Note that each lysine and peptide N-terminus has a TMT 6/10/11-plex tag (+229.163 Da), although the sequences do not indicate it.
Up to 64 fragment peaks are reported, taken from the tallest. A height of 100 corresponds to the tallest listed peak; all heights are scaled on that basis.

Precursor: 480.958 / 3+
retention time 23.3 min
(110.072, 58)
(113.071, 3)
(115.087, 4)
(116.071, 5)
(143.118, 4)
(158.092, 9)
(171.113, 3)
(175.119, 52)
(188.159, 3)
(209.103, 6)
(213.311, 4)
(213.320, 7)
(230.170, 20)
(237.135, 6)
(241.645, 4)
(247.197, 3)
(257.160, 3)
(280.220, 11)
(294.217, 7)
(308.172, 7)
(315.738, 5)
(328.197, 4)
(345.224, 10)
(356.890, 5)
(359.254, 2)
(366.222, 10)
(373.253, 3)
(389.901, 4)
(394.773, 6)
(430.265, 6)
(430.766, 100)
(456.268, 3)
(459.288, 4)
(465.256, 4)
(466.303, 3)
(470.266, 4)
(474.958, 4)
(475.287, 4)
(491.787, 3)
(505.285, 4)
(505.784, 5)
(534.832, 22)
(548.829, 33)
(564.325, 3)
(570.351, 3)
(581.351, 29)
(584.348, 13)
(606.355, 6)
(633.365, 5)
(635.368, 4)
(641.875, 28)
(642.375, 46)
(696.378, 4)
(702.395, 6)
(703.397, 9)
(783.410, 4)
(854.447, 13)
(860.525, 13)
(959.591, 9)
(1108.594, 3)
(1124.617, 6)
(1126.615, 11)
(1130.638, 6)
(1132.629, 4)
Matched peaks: 175.119 -> y1, 345.224 -> y3, 241.645 -> y4++, 581.351 -> y5, 696.378 -> y6, 783.410 -> y7, 854.447 -> y8, 294.217 -> b1++, 373.253 -> b3++, 860.525 -> b4, 430.766 -> b4++, 959.591 -> b5, 548.829 -> b6++, 584.348 -> b7++, 158.092 -> y1-NH3, 257.160 -> y2-NH3, 328.197 -> y3-NH3, 465.256 -> y4-NH3, 564.325 -> y5-NH3, 474.958 -> precursor-H2O+++, 475.287 -> precursor-NH3+++, 143.118 -> internal AV-CO, 171.113 -> internal AV, 209.103 -> internal HA, 237.135 -> internal VH, 308.172 -> internal VHA, 110.072 -> imm(H), 230.170 -> intact tag
Putative peptide: KASDVHAVR
ID confidence: near certain
Not ruled out: n/a
Modifications: only the fixed ones
Formula: C57[13C]8H111N17[15N]2O17
Monoisotopic mass: 1439.8614 Da
Matched intensity: 62%
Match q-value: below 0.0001
Measured neutral mass: 1439.852 Da

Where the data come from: The analysed material came from Equus caballus. enzyme=trypsin. Note that the instrument was Q Exactive HF.